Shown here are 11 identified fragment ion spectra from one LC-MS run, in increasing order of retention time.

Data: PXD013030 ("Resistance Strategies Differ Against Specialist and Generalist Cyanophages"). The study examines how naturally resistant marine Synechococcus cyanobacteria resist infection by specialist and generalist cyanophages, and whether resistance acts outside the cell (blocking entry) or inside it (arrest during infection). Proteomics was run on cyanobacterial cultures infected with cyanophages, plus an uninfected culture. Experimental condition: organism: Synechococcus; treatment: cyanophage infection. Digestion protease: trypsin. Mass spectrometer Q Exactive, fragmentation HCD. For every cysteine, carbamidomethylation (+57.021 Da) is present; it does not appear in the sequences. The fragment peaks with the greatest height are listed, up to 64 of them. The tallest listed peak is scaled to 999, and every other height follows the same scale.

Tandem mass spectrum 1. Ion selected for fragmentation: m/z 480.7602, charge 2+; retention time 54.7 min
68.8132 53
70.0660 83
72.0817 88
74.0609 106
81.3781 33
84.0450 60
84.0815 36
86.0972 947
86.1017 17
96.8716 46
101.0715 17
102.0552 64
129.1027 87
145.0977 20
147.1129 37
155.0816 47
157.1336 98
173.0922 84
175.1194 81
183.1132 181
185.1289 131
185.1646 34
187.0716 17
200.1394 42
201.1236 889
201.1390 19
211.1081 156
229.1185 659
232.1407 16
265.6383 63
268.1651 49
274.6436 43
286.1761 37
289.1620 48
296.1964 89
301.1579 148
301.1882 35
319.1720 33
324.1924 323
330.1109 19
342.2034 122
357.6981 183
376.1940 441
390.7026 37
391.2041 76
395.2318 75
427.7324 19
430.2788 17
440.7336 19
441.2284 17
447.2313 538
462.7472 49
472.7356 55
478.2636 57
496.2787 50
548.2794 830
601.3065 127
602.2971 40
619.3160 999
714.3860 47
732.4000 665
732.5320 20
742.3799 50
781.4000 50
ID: EVIATAGSGR (confidence 99%)
Modifications: none; Mass error: +2.3 ppm; Matched intensity: 84%; Bonds covered: 8 of 9
Explained peaks: y1 at 175.1194 | y2 at 232.1407 | y3 at 319.1720 | y4 at 376.1940 | y5 at 447.2313 | y6 at 548.2794 | y6++ at 274.6436 | y7 at 619.3160 | y8 at 732.4000 | b2 at 229.1185 | b3 at 342.2034 | y6-H2O++ at 265.6383 | y7-H2O at 601.3065 | y8-H2O at 714.3860 | y8-H2O++ at 357.6981 | b2-H2O at 211.1081 | b3-H2O at 324.1924 | b4-H2O at 395.2318 | b5-H2O at 496.2787 | a1 at 102.0552 | a2 at 201.1236 | internal-AT-CO at 145.0977 | internal-AT-H2O at 155.0816 | internal-IA-CO at 157.1336 | internal-AT at 173.0922 | internal-IA at 185.1289 | internal-IAT-H2O at 268.1651 | internal-IAT at 286.1761 | Imm-V at 72.0817 | Imm-T at 74.0609 | Imm-E-H2O at 84.0450 | Imm-L/I at 86.0972

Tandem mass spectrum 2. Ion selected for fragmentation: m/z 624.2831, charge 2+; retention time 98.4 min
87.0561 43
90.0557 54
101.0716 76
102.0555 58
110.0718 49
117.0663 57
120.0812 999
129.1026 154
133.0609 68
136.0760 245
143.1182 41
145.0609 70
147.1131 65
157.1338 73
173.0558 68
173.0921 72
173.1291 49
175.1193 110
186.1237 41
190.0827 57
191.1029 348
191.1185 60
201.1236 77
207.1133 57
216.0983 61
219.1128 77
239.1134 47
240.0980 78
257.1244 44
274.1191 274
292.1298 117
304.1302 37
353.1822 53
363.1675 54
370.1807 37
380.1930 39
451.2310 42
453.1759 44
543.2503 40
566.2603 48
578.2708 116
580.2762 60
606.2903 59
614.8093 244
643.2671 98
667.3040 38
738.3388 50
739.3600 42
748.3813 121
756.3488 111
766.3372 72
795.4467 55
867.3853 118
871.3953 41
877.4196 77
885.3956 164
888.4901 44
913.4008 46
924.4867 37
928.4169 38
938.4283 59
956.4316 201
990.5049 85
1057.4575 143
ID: GSFAELHEGETA (confidence 99%)
Modifications: none; Mass error: +4.0 ppm; Matched intensity: 56%; Bonds covered: 9 of 11
Explained peaks: y1 at 90.0557 | y2 at 191.1029 | y6 at 643.2671 | y7 at 756.3488 | y8 at 885.3956 | y9 at 956.4316 | b2 at 145.0609 | b3 at 292.1298 | b4 at 363.1675 | b8 at 871.3953 | b9 at 928.4169 | b10 at 1057.4575 | y2-H2O at 173.0921 | y7-H2O at 738.3388 | y8-H2O at 867.3853 | y9-H2O at 938.4283 | y10-H2O++ at 543.2503 | b3-H2O at 274.1191 | a2 at 117.0663 | internal-FA-CO at 191.1185 | internal-FA at 219.1128 | internal-ELH at 380.1930 | internal-AELH at 451.2310 | internal-HEGE at 453.1759 | Imm-E at 102.0555 | Imm-H at 110.0718 | Imm-F at 120.0812

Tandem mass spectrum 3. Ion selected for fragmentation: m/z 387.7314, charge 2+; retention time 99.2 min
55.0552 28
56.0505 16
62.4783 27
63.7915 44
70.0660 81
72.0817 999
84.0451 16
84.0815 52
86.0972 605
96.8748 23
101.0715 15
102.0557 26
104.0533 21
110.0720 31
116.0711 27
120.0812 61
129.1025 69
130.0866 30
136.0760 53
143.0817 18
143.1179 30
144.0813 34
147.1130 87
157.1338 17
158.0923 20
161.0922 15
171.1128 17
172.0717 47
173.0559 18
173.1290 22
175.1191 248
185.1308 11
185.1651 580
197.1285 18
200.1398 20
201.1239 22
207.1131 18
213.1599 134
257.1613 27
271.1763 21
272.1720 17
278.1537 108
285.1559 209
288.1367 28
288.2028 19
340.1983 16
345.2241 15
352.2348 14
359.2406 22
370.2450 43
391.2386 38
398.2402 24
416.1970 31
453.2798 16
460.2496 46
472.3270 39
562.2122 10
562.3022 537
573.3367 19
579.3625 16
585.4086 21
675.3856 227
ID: VLGNLMK (confidence 95%)
Modifications: none; Mass error: +1.7 ppm; Matched intensity: 74%; Bonds covered: 5 of 6
Explained peaks: y1 at 147.1130 | y2 at 278.1537 | y3 at 391.2386 | y5 at 562.3022 | y6 at 675.3856 | b2 at 213.1599 | y1-H2O at 129.1025 | y1-NH3 at 130.0866 | a2 at 185.1651 | internal-LG-CO at 143.1179 | internal-LG at 171.1128 | internal-GN at 172.0717 | internal-LGN at 285.1559 | internal-LGNL at 398.2402 | internal-GNLM at 416.1970 | Imm-V at 72.0817 | Imm-K-NH3 at 84.0815 | Imm-L/I at 86.0972 | Imm-M at 104.0533

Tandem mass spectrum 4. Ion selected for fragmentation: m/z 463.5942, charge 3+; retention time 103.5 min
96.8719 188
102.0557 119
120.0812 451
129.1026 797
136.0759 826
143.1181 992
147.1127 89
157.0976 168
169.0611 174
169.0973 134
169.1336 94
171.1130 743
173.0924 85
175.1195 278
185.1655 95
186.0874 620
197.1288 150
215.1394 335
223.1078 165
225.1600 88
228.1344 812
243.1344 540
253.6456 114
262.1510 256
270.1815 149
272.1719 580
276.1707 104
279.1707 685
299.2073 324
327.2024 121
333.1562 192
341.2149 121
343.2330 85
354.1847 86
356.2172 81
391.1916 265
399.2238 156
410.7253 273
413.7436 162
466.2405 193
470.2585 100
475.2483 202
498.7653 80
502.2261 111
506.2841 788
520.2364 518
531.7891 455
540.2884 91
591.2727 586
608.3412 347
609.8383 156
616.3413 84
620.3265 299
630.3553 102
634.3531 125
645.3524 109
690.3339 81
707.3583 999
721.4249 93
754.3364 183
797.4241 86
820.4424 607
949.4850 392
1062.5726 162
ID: VAGVLEISNPHPR (confidence 99%)
Modifications: none; Mass error: +2.6 ppm; Matched intensity: 60%; Bonds covered: 11 of 12
Explained peaks: y1 at 175.1195 | y2 at 272.1719 | y4 at 506.2841 | y4++ at 253.6456 | y5 at 620.3265 | y6 at 707.3583 | y6++ at 354.1847 | y7 at 820.4424 | y7++ at 410.7253 | y8 at 949.4850 | y8++ at 475.2483 | y9 at 1062.5726 | y9++ at 531.7891 | y11++ at 609.8383 | y12++ at 645.3524 | b2 at 171.1130 | b3 at 228.1344 | b4 at 327.2024 | y6-NH3 at 690.3339 | y8-H2O++ at 466.2405 | a2 at 143.1181 | a4 at 299.2073 | internal-GV-CO at 129.1026 | internal-GV at 157.0976 | internal-LE-CO at 215.1394 | internal-LE at 243.1344 | internal-GVL at 270.1815 | internal-LEI at 356.2172 | internal-GVLE at 399.2238 | Imm-E at 102.0557

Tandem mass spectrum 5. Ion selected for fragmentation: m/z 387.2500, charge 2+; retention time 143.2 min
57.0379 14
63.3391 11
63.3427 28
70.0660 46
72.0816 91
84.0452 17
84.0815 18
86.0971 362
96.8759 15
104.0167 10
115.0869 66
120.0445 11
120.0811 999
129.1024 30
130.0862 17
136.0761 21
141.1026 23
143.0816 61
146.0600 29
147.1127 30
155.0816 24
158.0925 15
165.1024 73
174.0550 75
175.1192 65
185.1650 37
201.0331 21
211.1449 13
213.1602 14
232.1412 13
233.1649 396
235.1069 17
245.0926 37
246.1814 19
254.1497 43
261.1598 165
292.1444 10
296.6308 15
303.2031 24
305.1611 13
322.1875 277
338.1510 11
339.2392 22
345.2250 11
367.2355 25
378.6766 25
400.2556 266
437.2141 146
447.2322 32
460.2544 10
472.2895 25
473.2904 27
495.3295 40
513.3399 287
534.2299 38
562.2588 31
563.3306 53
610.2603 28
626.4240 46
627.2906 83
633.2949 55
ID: FIIPGVK (confidence 99%)
Modifications: none; Mass error: +1.0 ppm; Matched intensity: 64%; Bonds covered: 6 of 6
Explained peaks: y1 at 147.1127 | y2 at 246.1814 | y3 at 303.2031 | y4 at 400.2556 | y5 at 513.3399 | y6 at 626.4240 | b2 at 261.1598 | y1-H2O at 129.1024 | y1-NH3 at 130.0862 | a2 at 233.1649 | internal-PG at 155.0816 | internal-IP at 211.1449 | internal-PGV at 254.1497 | internal-IPGV at 367.2355 | Imm-P at 70.0660 | Imm-V at 72.0816 | Imm-K-NH3 at 84.0815 | Imm-L/I at 86.0971 | Imm-F at 120.0811

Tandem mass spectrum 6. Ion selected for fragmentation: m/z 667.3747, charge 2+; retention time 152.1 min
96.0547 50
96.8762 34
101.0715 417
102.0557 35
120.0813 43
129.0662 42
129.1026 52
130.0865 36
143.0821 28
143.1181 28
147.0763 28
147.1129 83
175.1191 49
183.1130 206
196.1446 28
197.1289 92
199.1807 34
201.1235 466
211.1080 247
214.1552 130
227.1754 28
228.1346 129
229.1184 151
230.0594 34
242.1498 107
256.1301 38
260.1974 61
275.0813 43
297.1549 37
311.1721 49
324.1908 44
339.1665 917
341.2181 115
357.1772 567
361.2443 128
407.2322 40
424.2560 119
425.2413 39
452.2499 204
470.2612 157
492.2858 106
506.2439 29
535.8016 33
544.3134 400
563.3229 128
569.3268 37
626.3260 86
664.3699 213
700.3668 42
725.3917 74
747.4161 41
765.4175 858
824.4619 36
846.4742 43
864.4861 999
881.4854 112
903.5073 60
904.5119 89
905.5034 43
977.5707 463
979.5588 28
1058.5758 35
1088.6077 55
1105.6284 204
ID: EVQIVTTAMTLK (confidence 99%)
Modifications: none; Mass error: +1.9 ppm; Matched intensity: 80%; Bonds covered: 10 of 11
Explained peaks: y1 at 147.1129 | y2 at 260.1974 | y3 at 361.2443 | y4 at 492.2858 | y5 at 563.3229 | y6 at 664.3699 | y7 at 765.4175 | y8 at 864.4861 | y9 at 977.5707 | y10 at 1105.6284 | b2 at 229.1184 | b3 at 357.1772 | b4 at 470.2612 | b5 at 569.3268 | y1-H2O at 129.1026 | y1-NH3 at 130.0865 | y8-H2O at 846.4742 | y10-NH3 at 1088.6077 | y10-H2O++ at 544.3134 | b2-H2O at 211.1080 | b3-H2O at 339.1665 | b4-H2O at 452.2499 | a1 at 102.0557 | a2 at 201.1235 | internal-QI-CO at 214.1552 | internal-VQ at 228.1346 | internal-QI at 242.1498 | internal-VQI at 341.2181 | Imm-Q at 101.0715

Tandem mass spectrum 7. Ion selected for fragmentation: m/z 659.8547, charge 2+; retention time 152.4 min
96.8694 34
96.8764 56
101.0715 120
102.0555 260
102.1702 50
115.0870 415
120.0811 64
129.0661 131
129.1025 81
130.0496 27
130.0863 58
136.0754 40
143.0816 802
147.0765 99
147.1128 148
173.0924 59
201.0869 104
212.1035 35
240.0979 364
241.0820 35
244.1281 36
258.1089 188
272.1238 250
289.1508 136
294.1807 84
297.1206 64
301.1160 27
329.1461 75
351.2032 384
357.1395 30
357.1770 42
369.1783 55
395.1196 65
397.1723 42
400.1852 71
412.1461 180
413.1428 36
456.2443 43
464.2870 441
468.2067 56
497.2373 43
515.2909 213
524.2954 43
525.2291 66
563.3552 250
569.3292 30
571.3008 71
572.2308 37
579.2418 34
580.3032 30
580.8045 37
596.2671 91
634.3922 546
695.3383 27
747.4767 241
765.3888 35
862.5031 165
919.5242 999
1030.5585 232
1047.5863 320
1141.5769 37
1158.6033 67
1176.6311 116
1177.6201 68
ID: AAEQGDIAVLGFK (confidence 99%)
Modifications: none; Mass error: +1.5 ppm; Matched intensity: 80%; Bonds covered: 11 of 12
Explained peaks: y1 at 147.1128 | y2 at 294.1807 | y3 at 351.2032 | y4 at 464.2870 | y5 at 563.3552 | y6 at 634.3922 | y7 at 747.4767 | y8 at 862.5031 | y9 at 919.5242 | y10 at 1047.5863 | y10++ at 524.2954 | y11 at 1176.6311 | b2 at 143.0816 | b3 at 272.1238 | b4 at 400.1852 | b6 at 572.2308 | y1-H2O at 129.1025 | y1-NH3 at 130.0863 | y10-NH3 at 1030.5585 | y10-H2O++ at 515.2909 | y11-NH3++ at 580.3032 | a2 at 115.0870 | a3 at 244.1281 | internal-AE-CO at 173.0924 | internal-AE at 201.0869 | internal-EQ-H2O at 240.0979 | internal-EQ at 258.1089 | internal-QGD at 301.1160 | internal-AEQ at 329.1461 | internal-GDIA at 357.1770 | Imm-Q at 101.0715 | Imm-E at 102.0555 | Imm-F at 120.0811 | y11-NH3++ isotope at 580.8045

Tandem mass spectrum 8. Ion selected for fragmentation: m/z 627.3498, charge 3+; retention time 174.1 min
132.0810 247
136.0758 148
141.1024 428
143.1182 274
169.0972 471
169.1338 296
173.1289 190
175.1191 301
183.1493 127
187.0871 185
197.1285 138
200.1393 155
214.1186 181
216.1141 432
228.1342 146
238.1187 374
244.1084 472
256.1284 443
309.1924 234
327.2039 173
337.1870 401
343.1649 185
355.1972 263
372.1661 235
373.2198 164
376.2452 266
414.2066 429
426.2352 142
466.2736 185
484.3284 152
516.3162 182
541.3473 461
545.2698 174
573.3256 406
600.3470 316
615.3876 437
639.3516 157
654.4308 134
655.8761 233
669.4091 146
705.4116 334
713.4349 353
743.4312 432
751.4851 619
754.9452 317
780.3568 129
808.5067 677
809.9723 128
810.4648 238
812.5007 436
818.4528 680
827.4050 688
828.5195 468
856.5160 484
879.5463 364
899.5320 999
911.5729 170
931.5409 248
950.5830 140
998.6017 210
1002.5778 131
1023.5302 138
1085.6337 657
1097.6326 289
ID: GWQVVNVDAVVIAERPK (confidence 99%)
Modifications: none; Mass error: -2.1 ppm; Matched intensity: 20%; Bonds covered: 9 of 16
Explained peaks: y5 at 600.3470 | y6 at 713.4349 | y7 at 812.5007 | y8 at 911.5729 | y10 at 1097.6326 | y12++ at 655.8761 | y13++ at 705.4116 | y14++ at 754.9452 | b2 at 244.1084 | b3 at 372.1661 | y15-H2O++ at 809.9723 | y15-NH3++ at 810.4648 | a2 at 216.1141

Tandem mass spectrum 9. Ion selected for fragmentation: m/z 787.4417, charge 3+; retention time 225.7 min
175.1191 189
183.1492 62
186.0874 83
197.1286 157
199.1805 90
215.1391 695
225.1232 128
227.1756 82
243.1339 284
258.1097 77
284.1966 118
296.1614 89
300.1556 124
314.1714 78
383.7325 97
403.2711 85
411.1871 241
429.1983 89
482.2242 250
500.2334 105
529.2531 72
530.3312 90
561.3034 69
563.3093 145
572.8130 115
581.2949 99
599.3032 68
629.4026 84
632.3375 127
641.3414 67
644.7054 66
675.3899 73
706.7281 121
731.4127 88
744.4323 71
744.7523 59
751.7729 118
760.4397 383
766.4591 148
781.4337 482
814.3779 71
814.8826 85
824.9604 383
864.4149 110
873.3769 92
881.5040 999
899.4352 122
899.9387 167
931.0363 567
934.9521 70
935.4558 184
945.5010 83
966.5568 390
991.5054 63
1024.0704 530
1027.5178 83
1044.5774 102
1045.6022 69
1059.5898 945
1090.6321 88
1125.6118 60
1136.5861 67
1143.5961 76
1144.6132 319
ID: ELADAVLEGLREQGIHVLLER (confidence 90%)
Modifications: none; Mass error: +7.3 ppm; Matched intensity: 72%; Bonds covered: 12 of 20
Explained peaks: y1 at 175.1191 | y4 at 530.3312 | y5 at 629.4026 | y6 at 766.4591 | y6++ at 383.7325 | y11++ at 675.3899 | y13++ at 760.4397 | y14++ at 824.9604 | y15++ at 881.5040 | y16++ at 931.0363 | y17++ at 966.5568 | y18++ at 1024.0704 | y19++ at 1059.5898 | y19+++ at 706.7281 | b2 at 243.1339 | b3 at 314.1714 | b4 at 429.1983 | b5 at 500.2334 | b6 at 599.3032 | b2-H2O at 225.1232 | b3-H2O at 296.1614 | b4-H2O at 411.1871 | b5-H2O at 482.2242 | b6-H2O at 581.2949 | a2 at 215.1391 | p-H2O+++ at 781.4337 | internal-QG at 186.0874 | internal-LL-CO at 199.1805 | internal-LL at 227.1756 | internal-EQ at 258.1097 | internal-AVL at 284.1966 | internal-LAD at 300.1556

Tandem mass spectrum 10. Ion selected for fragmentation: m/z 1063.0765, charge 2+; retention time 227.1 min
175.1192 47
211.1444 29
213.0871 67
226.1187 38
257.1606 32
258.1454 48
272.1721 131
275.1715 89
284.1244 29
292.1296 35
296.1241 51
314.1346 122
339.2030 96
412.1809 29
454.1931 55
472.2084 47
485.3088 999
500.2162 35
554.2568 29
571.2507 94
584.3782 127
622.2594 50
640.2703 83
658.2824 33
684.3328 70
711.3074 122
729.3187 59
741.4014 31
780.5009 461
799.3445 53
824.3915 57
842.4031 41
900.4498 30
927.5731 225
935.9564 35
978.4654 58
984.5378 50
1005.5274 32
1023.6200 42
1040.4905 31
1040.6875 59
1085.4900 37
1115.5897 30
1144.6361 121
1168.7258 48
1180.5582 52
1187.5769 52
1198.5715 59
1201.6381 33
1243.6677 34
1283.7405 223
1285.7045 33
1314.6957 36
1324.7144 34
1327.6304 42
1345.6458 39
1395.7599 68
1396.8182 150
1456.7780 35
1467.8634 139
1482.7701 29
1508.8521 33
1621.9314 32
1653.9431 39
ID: SAPDTWAIDQLFPVVPIQK (confidence 99%)
Modifications: none; Mass error: +6.1 ppm; Matched intensity: 75%; Bonds covered: 11 of 18
Explained peaks: y2 at 275.1715 | y4 at 485.3088 | y5 at 584.3782 | y7 at 780.5009 | y8 at 927.5731 | y10 at 1168.7258 | y11 at 1283.7405 | y12 at 1396.8182 | y13 at 1467.8634 | y14 at 1653.9431 | b5 at 472.2084 | b6 at 658.2824 | b7 at 729.3187 | b8 at 842.4031 | b10 at 1085.4900 | b11 at 1198.5715 | b12 at 1345.6458 | y2-H2O at 257.1606 | y2-NH3 at 258.1454 | y9-NH3 at 1023.6200 | b5-H2O at 454.1931 | b6-H2O at 640.2703 | b7-H2O at 711.3074 | b8-H2O at 824.3915 | b11-H2O at 1180.5582 | b12-H2O at 1327.6304 | internal-PI at 211.1444 | internal-PD at 213.0871 | internal-APD at 284.1244 | internal-PDT-H2O at 296.1241 | internal-PDT at 314.1346 | internal-PIQ at 339.2030 | internal-PDTW at 500.2162 | internal-PDTWA at 571.2507 | internal-PDTWAI at 684.3328

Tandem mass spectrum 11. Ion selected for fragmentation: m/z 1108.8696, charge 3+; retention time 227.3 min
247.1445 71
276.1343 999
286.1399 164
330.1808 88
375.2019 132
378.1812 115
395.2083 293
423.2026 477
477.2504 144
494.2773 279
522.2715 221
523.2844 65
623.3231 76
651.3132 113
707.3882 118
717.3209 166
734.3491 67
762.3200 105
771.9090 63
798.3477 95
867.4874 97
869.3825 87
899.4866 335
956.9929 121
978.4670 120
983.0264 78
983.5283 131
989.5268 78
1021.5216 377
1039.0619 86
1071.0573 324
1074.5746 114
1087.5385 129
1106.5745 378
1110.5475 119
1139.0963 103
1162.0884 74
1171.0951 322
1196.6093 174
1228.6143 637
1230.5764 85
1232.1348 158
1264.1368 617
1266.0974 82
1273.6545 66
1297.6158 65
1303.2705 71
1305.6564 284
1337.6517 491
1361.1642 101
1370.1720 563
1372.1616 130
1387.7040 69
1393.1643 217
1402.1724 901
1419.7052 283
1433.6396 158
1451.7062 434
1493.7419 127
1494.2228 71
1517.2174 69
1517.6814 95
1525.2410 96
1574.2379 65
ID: GFAFVEM[Oxidation]ADEAVEDAAIEGLQGAELM[Oxidation]GRPLR (confidence 99%)
Modifications: oxidation on M7 and oxidation on M26; Mass error: +2.0 ppm; Matched intensity: 77%; Bonds covered: 15 of 30
Explained peaks: y8++ at 494.2773 | y13++ at 707.3882 | y14++ at 771.9090 | y17++ at 899.4866 | y18++ at 956.9929 | y19++ at 1021.5216 | y20++ at 1071.0573 | y21++ at 1106.5745 | y22++ at 1171.0951 | y23++ at 1228.6143 | y24++ at 1264.1368 | y25++ at 1337.6517 | y26++ at 1402.1724 | y27++ at 1451.7062 | y28++ at 1525.2410 | b3 at 276.1343 | b4 at 423.2026 | b5 at 522.2715 | b6 at 651.3132 | b7 at 798.3477 | b8 at 869.3825 | y17-CH4SO++ at 867.4874 | y19-CH4SO++ at 989.5268 | y20-CH4SO++ at 1039.0619 | y21-CH4SO++ at 1074.5746 | y22-CH4SO++ at 1139.0963 | y22-H2O++ at 1162.0884 | y23-CH4SO++ at 1196.6093 | y24-CH4SO++ at 1232.1348 | y26-CH4SO++ at 1370.1720 | y26-H2O++ at 1393.1643 | y27-CH4SO++ at 1419.7052 | b7-CH4SO at 734.3491 | a4 at 395.2083 | a6 at 623.3231 | p-CH4SO+++ at 1087.5385 | internal-FV at 247.1445